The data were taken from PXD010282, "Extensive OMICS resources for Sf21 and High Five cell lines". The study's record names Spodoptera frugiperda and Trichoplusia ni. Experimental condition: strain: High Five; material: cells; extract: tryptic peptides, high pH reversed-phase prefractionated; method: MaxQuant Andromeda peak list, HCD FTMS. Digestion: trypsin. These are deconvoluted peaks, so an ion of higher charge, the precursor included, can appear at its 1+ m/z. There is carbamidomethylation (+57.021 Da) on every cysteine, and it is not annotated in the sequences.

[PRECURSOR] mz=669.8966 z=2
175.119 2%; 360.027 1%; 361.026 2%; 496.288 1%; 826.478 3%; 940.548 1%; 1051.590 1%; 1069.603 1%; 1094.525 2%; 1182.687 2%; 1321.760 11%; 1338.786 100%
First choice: RLESLNLPQLR (90%)
PTMs: none; Theoretical neutral mass: 1337.7779 Da; Precursor error: +0.5 ppm; Matched intensity: 87%; Cleavages seen: 5 of 10; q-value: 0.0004; Source protein: U4/U6.U5 tri-snRNP-associated protein 1 (LOC113497625, A0A7E5VXF9); Protein positions: 386-396; Observed mass: 1337.779 Da; Order taken from the database: E3-L7, P8-Q9
Peaks accounted for: 175.119 (y1), 496.288 (y4-NH3), 826.478 (b7), 1051.590 (b9), 1069.603 (y9), 1182.687 (y10), 1338.786 (precursor)